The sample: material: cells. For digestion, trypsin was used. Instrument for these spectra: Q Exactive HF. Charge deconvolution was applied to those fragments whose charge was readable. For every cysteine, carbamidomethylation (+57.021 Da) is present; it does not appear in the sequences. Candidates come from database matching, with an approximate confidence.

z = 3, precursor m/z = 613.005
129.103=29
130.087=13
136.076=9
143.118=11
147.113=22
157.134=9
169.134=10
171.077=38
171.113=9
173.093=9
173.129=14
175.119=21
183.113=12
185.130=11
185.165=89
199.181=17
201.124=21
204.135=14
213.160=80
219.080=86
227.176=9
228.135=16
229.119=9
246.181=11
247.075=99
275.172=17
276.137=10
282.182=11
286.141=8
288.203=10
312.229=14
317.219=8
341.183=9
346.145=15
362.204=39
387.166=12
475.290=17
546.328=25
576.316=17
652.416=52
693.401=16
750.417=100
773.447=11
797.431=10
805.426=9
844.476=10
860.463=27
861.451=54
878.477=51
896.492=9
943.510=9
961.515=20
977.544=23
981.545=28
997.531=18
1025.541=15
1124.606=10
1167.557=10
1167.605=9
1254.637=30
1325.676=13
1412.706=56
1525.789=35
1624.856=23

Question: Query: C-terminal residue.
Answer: Lysine, i.e. K.

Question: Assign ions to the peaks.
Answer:
147.113: y1
246.181: y2
317.219: y3
773.447: y7
844.476: y8
981.545: y9
1167.605: y11
1254.637: y12
1325.676: y13
1412.706: y14
1525.789: y15
1624.856: y16
213.160: b2
312.229: b3
129.103: y1-H2O
130.087: y1-NH3
860.463: y17-H2O++
185.165: a2
286.141: ADV internal

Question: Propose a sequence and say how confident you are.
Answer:
- VLVLSASGEHADVLEAVK (confidence 99%)

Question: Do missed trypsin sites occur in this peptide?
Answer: There are none.